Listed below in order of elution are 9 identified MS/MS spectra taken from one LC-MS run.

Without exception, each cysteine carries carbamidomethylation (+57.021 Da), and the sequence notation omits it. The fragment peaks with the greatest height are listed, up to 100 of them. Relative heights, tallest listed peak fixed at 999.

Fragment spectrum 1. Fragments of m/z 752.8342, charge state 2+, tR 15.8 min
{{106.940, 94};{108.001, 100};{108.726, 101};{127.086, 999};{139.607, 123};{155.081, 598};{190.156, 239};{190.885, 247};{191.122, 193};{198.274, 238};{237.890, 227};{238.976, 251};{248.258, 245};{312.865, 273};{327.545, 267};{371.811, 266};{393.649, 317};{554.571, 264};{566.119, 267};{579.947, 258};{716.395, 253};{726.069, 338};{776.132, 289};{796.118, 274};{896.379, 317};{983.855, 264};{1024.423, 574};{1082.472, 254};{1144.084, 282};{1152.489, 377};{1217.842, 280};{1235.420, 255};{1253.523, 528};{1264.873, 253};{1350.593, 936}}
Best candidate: GPPTQGACSSCVQR, probability 0.90
Precursor mass error: -1.3 ppm
Peak annotations: y(7) = 896.38; y(9) +GA = 1024.42; y(10) +Q = 1152.49; y(11) +T = 1253.52; y(12) +P = 1350.59; b(2) +GP = 155.08; a(2) = 127.09

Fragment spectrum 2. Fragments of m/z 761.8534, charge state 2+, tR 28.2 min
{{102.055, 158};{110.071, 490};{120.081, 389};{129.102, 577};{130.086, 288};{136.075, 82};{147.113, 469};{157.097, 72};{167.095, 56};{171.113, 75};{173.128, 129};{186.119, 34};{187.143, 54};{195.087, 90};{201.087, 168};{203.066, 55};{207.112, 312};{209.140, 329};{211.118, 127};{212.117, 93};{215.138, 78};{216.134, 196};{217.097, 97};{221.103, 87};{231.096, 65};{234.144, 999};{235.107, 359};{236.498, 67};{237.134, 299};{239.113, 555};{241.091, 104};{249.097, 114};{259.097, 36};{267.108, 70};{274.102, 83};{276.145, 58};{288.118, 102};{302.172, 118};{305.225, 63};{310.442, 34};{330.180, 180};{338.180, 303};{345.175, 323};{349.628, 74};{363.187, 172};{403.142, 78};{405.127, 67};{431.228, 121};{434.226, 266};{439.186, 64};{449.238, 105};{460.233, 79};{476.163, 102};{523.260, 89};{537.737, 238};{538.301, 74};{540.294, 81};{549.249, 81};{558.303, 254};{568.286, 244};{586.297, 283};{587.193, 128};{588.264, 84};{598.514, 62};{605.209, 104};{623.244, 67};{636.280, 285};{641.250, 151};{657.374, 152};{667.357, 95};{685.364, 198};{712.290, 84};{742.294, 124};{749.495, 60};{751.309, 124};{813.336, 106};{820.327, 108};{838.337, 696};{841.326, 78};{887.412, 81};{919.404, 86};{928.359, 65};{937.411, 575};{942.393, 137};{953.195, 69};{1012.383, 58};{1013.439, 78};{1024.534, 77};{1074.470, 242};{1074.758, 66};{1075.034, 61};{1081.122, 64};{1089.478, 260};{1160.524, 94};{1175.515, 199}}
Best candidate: FSITHVSDSDAESK, probability 0.99
Precursor mass error: -1.6 ppm
Peak annotations: y(1) +K = 147.11; y(2) +S = 234.14; y(3) +E = 363.19; y(4) +A = 434.23; y(5) +D = 549.25; y(6) +S = 636.28; y(7) +D = 751.31; y(8) +S = 838.34; y(9) +V = 937.41; y(10) +H = 1074.47; y(10) 2+ = 537.74; y(11) +T = 1175.52; y(11) 2+ = 588.26; b(2) +FS = 235.11; b(4) +IT = 449.24; b(5) +H = 586.30; b(6) +V = 685.36; b(8) +SD = 887.41; b(10) +SD = 1089.48; b(11) +A = 1160.52; y(1)-H2O = 129.10; y(1)-NH3 = 130.09; y(2)-H2O = 216.13; y(3)-H2O = 345.18; y(8)-H2O = 820.33; y(9)-H2O = 919.40; b(2)-H2O = 217.10; b(3)-H2O = 330.18; b(4)-H2O = 431.23; b(5)-H2O = 568.29; b(6)-H2O = 667.36; a(2) = 207.11; a(5) = 558.30; a(6) = 657.37; internal IT-CO = 187.14; internal AE = 201.09; internal SD = 203.07; internal HV-CO = 209.14; internal TH-CO = 211.12; internal IT = 215.14; internal TH-H2O = 221.10; internal HV = 237.13; internal TH = 239.11; internal SDA = 274.10; internal AES = 288.12; internal SIT = 302.17; internal THV = 338.18; internal SDSD = 405.13; Imm-E = 102.06; Imm-H = 110.07; Imm-F = 120.08

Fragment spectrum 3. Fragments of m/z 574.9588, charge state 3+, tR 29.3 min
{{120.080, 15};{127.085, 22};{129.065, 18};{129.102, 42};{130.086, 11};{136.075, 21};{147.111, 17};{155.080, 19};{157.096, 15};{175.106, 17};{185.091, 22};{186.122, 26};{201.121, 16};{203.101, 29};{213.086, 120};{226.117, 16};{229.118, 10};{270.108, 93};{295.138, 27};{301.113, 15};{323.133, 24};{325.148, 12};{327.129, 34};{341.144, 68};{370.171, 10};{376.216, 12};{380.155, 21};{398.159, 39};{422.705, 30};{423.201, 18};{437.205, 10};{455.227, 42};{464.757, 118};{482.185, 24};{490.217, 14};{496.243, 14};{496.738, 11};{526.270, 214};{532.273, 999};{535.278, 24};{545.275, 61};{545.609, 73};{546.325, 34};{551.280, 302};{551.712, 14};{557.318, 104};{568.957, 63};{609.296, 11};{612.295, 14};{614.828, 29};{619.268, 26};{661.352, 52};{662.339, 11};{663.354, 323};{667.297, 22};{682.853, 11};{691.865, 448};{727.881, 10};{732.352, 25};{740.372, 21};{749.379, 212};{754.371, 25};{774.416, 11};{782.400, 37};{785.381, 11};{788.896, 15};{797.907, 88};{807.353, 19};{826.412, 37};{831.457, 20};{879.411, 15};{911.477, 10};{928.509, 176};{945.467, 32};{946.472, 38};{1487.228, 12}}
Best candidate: AGPDGPDGKPGIDGLTGAK, probability 0.99
Precursor mass error: -2.2 ppm
Peak annotations: y(1) +K = 147.11; y(4) +TGA = 376.22; y(6) +GL = 546.33; y(7) +D = 661.35; y(9) +GI = 831.46; y(10) +P = 928.51; y(10) 2+ = 464.76; y(12) 2+ +GK = 557.32; y(13) 2+ +D = 614.83; y(14) 2+ +P = 663.35; y(15) 2+ +G = 691.87; y(16) 2+ +D = 749.38; y(17) 2+ +P = 797.91; y(17) 3+ = 532.27; y(18) 2+ +G = 826.41; y(18) 3+ = 551.28; b(2) +AG = 129.07; b(3) +P = 226.12; b(4) +D = 341.14; b(5) +G = 398.16; y(1)-H2O = 129.10; y(1)-NH3 = 130.09; y(2)-NH3 = 201.12; y(10)-NH3 = 911.48; y(15)-H2O 2+ = 682.85; y(16)-H2O 2+ = 740.37; b(4)-H2O = 323.13; b(5)-H2O = 380.16; a(5) = 370.17; precursor-H2O 3+ = 568.96; internal GP-CO = 127.09; internal GP = 155.08; internal PD-CO = 185.09; internal GK = 186.12; internal PD = 213.09; internal ID = 229.12; internal GPD = 270.11; internal GPDG = 327.13; internal PDGPD = 482.19

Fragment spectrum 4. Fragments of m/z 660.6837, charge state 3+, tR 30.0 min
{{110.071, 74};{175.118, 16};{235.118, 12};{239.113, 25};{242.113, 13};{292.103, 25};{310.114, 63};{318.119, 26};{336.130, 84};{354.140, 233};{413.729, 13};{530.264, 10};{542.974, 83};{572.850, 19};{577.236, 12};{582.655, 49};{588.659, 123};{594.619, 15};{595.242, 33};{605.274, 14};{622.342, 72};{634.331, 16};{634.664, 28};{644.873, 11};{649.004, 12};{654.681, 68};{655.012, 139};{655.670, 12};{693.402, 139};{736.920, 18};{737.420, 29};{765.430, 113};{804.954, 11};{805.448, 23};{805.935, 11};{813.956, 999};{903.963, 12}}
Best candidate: DTHPGSPGSPGPALRPLPAR, probability 0.90
Precursor mass error: -2.2 ppm
Peak annotations: y(1) +R = 175.12; y(11) 2+ = 572.85; y(13) 2+ +GS = 644.87; y(14) 2+ +P = 693.40; y(15) 2+ +S = 736.92; y(16) 2+ +G = 765.43; y(17) 2+ +P = 813.96; y(17) 3+ = 542.97; y(18) 3+ +H = 588.66; y(19) 3+ +T = 622.34; b(3) +DTH = 354.14; b(6) +PGS = 595.24; y(17)-H2O 2+ = 804.95; y(17)-NH3 2+ = 805.45; b(3)-H2O = 336.13; b(6)-H2O = 577.24; precursor-H2O 3+ = 654.68; precursor-NH3 3+ = 655.01; internal HP = 235.12; internal TH = 239.11; internal PGS = 242.11; Imm-H = 110.07; y(15) 2+ M+1 = 737.42

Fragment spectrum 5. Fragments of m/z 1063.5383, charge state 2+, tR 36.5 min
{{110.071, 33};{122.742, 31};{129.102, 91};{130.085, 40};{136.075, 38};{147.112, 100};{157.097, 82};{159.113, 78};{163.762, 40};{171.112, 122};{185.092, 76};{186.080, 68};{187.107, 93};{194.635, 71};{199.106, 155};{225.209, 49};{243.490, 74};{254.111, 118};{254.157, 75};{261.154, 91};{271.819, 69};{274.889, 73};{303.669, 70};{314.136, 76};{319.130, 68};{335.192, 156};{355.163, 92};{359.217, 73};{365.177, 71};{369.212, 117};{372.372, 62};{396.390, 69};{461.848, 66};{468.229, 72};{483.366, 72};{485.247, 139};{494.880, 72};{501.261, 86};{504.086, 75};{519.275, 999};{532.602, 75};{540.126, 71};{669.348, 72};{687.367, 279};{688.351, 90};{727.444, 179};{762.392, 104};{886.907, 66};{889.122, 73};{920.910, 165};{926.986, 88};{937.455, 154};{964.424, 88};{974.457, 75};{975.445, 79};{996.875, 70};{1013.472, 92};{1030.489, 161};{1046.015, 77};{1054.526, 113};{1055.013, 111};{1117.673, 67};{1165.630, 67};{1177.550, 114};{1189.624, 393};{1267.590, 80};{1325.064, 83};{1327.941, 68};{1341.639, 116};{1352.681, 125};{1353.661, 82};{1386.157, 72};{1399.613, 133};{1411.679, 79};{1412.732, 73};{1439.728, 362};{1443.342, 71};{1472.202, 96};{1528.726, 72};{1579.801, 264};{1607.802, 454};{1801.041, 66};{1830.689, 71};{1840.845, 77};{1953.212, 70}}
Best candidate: SVSLLARPSYDYSPAPSSTK, probability 0.90
Precursor mass error: -3.3 ppm
Peak annotations: y(1) +K = 147.11; y(3) +ST = 335.19; y(5) +PS = 519.28; y(7) +PA = 687.37; y(9) +YS = 937.46; b(2) +SV = 187.11; b(7) = 727.44; b(11) = 1189.62; b(12) +Y = 1352.68; b(15) +SPA = 1607.80; y(1)-H2O = 129.10; y(1)-NH3 = 130.09; y(5)-H2O = 501.26; y(7)-H2O = 669.35; b(4)-H2O = 369.21; a(2) = 159.11; a(15) = 1579.80; precursor-H2O 2+ = 1054.53; internal PS-CO = 157.10; internal PS = 185.09; Imm-Y = 136.08

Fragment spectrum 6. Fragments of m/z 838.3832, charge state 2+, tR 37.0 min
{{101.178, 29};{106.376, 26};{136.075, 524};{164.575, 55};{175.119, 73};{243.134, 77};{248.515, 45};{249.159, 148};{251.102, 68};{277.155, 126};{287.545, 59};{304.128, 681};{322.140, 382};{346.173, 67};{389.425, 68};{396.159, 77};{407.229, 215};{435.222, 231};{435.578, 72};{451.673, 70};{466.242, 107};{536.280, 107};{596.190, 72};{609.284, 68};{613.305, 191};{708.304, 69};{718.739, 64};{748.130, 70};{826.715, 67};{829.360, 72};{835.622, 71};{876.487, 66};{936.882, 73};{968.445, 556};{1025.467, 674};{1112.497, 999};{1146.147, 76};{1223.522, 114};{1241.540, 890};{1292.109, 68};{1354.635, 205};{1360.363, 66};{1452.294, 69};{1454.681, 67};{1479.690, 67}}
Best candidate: ASYIESGPEEFYQR, probability 0.99
Precursor mass error: -0.4 ppm
Peak annotations: y(1) +R = 175.12; y(3) +YQ = 466.24; y(4) +F = 613.31; y(7) +PEE = 968.45; y(8) +G = 1025.47; y(9) +S = 1112.50; y(10) +E = 1241.54; y(11) +I = 1354.64; b(3) +ASY = 322.14; b(4) +I = 435.22; y(10)-H2O = 1223.52; b(3)-H2O = 304.13; a(4) = 407.23; internal IE = 243.13; internal YI-CO = 249.16; internal SY = 251.10; internal YI = 277.16; Imm-Y = 136.08

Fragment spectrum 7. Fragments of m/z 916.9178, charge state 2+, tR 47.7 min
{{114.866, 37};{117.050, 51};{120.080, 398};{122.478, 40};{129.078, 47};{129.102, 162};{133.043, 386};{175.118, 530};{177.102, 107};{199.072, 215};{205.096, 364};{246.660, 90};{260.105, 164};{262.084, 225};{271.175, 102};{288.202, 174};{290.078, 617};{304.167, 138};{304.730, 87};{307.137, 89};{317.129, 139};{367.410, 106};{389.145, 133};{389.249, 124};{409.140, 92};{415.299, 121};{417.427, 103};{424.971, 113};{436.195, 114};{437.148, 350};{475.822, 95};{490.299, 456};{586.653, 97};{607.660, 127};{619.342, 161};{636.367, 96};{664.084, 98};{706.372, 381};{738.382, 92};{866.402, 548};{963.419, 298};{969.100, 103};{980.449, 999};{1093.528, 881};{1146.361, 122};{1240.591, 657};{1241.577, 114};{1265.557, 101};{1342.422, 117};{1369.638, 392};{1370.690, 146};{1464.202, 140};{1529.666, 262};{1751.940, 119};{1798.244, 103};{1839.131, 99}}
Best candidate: FGVCEFLNCSETTLR, probability 0.99
Precursor mass error: -1.2 ppm
Peak annotations: y(1) +R = 175.12; y(2) +L = 288.20; y(3) +T = 389.25; y(4) +T = 490.30; y(5) +E = 619.34; y(6) +S = 706.37; y(7) +C = 866.40; y(8) +N = 980.45; y(9) +L = 1093.53; y(10) +F = 1240.59; y(11) +E = 1369.64; y(12) +C = 1529.67; b(2) +FG = 205.10; b(3) +V = 304.17; y(2)-NH3 = 271.18; y(8)-NH3 = 963.42; a(2) = 177.10; internal VC = 260.11; internal CE-CO = 262.08; internal CE = 290.08; internal GVC = 317.13; internal VCE = 389.15; internal CEF = 437.15; Imm-F = 120.08; Imm-C(cam) = 133.04

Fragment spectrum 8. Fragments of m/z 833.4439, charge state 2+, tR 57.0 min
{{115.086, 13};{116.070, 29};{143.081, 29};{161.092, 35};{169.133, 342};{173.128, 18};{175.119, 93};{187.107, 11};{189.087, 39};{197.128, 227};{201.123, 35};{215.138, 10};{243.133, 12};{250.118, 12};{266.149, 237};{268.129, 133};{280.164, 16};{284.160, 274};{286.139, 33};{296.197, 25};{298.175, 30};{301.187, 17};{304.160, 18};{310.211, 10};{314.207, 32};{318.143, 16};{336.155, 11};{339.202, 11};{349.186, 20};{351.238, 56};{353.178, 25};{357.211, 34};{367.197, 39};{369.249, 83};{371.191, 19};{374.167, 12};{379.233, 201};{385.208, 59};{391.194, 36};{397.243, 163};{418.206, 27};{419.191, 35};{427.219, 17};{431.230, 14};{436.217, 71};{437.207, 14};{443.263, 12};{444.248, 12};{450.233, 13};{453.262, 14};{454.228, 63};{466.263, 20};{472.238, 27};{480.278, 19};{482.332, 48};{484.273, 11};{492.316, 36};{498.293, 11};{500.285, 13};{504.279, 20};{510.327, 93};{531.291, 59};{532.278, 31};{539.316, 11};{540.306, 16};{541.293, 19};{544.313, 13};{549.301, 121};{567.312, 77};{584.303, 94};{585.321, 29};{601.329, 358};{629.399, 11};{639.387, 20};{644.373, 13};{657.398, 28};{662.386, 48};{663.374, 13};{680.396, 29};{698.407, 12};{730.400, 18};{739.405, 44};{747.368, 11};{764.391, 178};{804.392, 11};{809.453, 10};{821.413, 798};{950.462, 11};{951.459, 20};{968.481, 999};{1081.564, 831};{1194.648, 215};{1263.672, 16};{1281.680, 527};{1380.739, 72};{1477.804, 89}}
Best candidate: STPVSILFGYPLSER, probability 0.99
Precursor mass error: -2.5 ppm
Peak annotations: y(1) +R = 175.12; y(2) +E = 304.16; y(3) +S = 391.19; y(4) +L = 504.28; y(5) +P = 601.33; y(6) +Y = 764.39; y(7) +G = 821.41; y(8) +F = 968.48; y(9) +L = 1081.56; y(10) +I = 1194.65; y(11) +S = 1281.68; y(12) +V = 1380.74; y(13) +P = 1477.80; y(13) 2+ = 739.41; b(2) +ST = 189.09; b(3) +P = 286.14; b(4) +V = 385.21; b(5) +S = 472.24; b(6) +I = 585.32; b(7) +L = 698.41; y(3)-NH3 = 374.17; y(5)-NH3 = 584.30; y(6)-NH3 = 747.37; y(7)-NH3 = 804.39; y(8)-H2O = 950.46; y(8)-NH3 = 951.46; y(9)-H2O 2+ = 532.28; y(11)-H2O = 1263.67; y(13)-H2O 2+ = 730.40; b(3)-H2O = 268.13; b(4)-H2O = 367.20; b(5)-H2O = 454.23; b(6)-H2O = 567.31; b(7)-H2O = 680.40; a(2) = 161.09; a(4) = 357.21; internal PV-CO = 169.13; internal SI-CO = 173.13; internal VS = 187.11; internal PV = 197.13; internal SI = 201.12; internal PVS-H2O = 266.15; internal TPV-H2O = 280.16; internal PVS = 284.16; internal SIL-H2O = 296.20; internal TPV = 298.18; internal SIL = 314.21; internal GYP = 318.14; internal PVSI = 397.24; internal PLSE = 427.22; internal GYPL = 431.23; internal PVSIL = 510.33; internal PVSILF = 657.40

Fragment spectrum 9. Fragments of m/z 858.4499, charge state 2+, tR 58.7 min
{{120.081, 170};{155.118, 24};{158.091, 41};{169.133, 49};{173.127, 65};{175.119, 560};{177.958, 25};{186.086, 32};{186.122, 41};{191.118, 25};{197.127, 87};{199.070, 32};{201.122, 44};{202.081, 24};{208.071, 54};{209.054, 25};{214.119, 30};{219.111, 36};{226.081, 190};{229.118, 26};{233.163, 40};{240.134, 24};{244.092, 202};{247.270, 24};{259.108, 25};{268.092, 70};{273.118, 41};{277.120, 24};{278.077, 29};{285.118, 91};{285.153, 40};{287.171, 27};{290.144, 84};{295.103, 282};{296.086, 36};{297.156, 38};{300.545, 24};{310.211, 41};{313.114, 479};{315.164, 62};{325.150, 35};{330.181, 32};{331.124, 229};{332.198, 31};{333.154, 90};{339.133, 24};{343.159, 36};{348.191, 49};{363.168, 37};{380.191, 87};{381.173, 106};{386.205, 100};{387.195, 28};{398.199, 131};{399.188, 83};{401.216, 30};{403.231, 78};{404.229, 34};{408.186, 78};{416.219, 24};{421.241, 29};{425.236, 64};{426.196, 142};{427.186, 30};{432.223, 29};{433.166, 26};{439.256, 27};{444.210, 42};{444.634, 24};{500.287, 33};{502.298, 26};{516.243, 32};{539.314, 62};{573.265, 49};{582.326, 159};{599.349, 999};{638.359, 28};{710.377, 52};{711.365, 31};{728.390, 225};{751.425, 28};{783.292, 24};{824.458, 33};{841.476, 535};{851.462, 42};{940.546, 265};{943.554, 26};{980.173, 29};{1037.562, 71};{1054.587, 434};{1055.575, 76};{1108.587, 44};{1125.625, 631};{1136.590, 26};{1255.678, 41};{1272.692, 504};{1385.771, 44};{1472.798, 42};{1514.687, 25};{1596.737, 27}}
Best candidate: ENSLFANVLEPVLDR, probability 0.99
Precursor mass error: -2.2 ppm
Peak annotations: y(1) +R = 175.12; y(2) +D = 290.14; y(3) +L = 403.23; y(4) +V = 502.30; y(5) +P = 599.35; y(6) +E = 728.39; y(7) +L = 841.48; y(7) 2+ = 421.24; y(8) +V = 940.55; y(9) +N = 1054.59; y(10) +A = 1125.63; y(11) +F = 1272.69; y(12) +L = 1385.77; y(13) +S = 1472.80; b(2) +EN = 244.09; b(3) +S = 331.12; b(4) +L = 444.21; y(1)-NH3 = 158.09; y(2)-NH3 = 273.12; y(3)-NH3 = 386.21; y(5)-NH3 = 582.33; y(6)-H2O = 710.38; y(6)-NH3 = 711.37; y(9)-NH3 = 1037.56; y(10)-NH3 = 1108.59; b(2)-H2O = 226.08; b(3)-H2O = 313.11; b(4)-H2O = 426.20; b(5)-H2O = 573.27; internal PV-CO = 169.13; internal SL-CO = 173.13; internal AN = 186.09; internal NV-CO = 186.12; internal FA-CO = 191.12; internal PV = 197.13; internal SL = 201.12; internal NS = 202.08; internal NV = 214.12; internal FA = 219.11; internal LD = 229.12; internal ANV = 285.15; internal NSL-H2O = 297.16; internal PVL = 310.21; internal NSL = 315.16; internal SLF-H2O = 330.18; internal LFA = 332.20; internal FAN = 333.15; internal SLF = 348.19; internal PVLD = 425.24; internal FANV = 432.22; internal VLEP = 439.26; Imm-F = 120.08

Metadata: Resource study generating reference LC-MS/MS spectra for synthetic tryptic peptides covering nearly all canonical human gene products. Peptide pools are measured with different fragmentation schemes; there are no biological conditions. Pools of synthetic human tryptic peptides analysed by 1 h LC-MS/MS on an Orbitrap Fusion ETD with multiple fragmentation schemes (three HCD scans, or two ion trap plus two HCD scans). Experimental condition: run type: standard. Fragmentation: HCD. Source: synthetic peptides.